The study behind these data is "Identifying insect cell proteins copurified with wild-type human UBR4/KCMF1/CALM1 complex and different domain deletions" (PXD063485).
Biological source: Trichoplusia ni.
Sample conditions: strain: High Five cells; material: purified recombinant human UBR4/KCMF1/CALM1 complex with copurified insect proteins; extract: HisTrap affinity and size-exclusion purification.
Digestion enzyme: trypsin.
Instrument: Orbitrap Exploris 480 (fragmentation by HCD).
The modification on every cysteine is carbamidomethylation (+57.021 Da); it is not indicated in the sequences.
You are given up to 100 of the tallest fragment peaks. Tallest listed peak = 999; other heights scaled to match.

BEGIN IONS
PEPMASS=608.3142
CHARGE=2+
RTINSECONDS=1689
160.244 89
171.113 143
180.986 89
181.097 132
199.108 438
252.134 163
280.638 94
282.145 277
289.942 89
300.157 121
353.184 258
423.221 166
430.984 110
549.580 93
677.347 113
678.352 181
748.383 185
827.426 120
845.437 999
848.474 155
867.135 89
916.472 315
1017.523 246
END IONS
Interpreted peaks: [(677.347, "y7"), (748.383, "y8 +A"), (845.437, "y9 +P"), (423.221, "y9^2"), (916.472, "y10 +A"), (1017.523, "y11 +T"), (199.108, "b2 +TP"), (300.157, "b3 +T"), (827.426, "y9-H2O"), (181.097, "b2-H2O"), (282.145, "b3-H2O"), (353.184, "b4-H2O"), (171.113, "a2")]
Suggested sequence: TPTAPAAATEGTK (90%)
Modifications: none
Molecular formula: C51H86N14O20
Calculated monoisotopic mass: 1214.6143 Da
Error: -0.4 ppm
Matched intensity: 75%
Protein's organism: Trichoplusia ni